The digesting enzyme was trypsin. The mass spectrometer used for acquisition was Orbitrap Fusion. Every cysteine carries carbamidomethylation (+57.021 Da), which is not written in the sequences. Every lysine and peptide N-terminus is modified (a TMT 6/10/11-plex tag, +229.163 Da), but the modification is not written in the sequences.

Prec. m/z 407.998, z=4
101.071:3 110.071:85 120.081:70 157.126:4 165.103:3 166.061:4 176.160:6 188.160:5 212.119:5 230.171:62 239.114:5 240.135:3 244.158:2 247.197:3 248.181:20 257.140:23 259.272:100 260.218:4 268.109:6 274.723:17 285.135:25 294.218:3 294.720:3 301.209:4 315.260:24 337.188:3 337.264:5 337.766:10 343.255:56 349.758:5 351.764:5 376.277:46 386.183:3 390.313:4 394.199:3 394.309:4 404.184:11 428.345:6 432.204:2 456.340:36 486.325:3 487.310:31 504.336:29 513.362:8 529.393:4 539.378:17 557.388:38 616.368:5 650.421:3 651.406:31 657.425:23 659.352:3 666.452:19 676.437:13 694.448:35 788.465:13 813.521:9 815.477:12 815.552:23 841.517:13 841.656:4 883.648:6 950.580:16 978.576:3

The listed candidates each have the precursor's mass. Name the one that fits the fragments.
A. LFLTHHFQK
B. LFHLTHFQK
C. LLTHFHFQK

C, which is LLTHFHFQK.

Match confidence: high, 99%
Ions assigned: 101.071 -> Imm-Q | 110.071 -> Imm-H | 120.081 -> Imm-F | 230.171 -> cleaved tag | 239.114 -> internal TH | 244.158 -> y2-NH3^2 | 257.140 -> internal HF-CO | 285.135 -> internal HF | 315.260 -> a1 | 343.255 -> b1 | 376.277 -> y1 | 386.183 -> internal THF | 428.345 -> a2 | 432.204 -> internal FHF | 456.340 -> b2 | 486.325 -> y2-H2O | 487.310 -> y2-NH3 | 504.336 -> y2 | 529.393 -> a3 | 539.378 -> b3-H2O | 557.388 -> b3 | 651.406 -> y3 | 666.452 -> a4 | 676.437 -> b4-H2O | 694.448 -> b4 | 788.465 -> y4 | 813.521 -> a5 | 841.517 -> b5 | 950.580 -> a6 | 978.576 -> b6